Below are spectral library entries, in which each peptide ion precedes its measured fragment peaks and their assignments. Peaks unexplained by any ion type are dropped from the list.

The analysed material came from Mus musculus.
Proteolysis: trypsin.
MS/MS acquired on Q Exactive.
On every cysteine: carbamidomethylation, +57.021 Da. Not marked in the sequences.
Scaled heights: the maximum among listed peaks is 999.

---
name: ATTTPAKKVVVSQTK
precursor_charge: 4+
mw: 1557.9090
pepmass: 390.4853
peaks:
- mz: 129.102
  abundance: 999
  label: "y1-H2O"
- mz: 130.086
  abundance: 395
  label: "y1-NH3"
- mz: 145.097
  abundance: 170
  label: "a2"
- mz: 147.112
  abundance: 92
  label: "y1"
- mz: 155.081
  abundance: 106
  label: "b2-H2O"
- mz: 173.092
  abundance: 139
  label: "b2"
- mz: 230.148
  abundance: 84
  label: "y2-H2O"
- mz: 248.159
  abundance: 195
  label: "y2"
- mz: 297.191
  abundance: 71
  label: "int. PAK"
- mz: 463.251
  abundance: 292
  label: "y4"
- mz: 562.318
  abundance: 168
  label: "y5"
- mz: 592.870
  abundance: 152
  label: "y11++"
- mz: 661.383
  abundance: 209
  label: "y6"
- mz: 760.453
  abundance: 208
  label: "y7"
- mz: 888.545
  abundance: 94
  label: "y8"
Assignment confidence: firm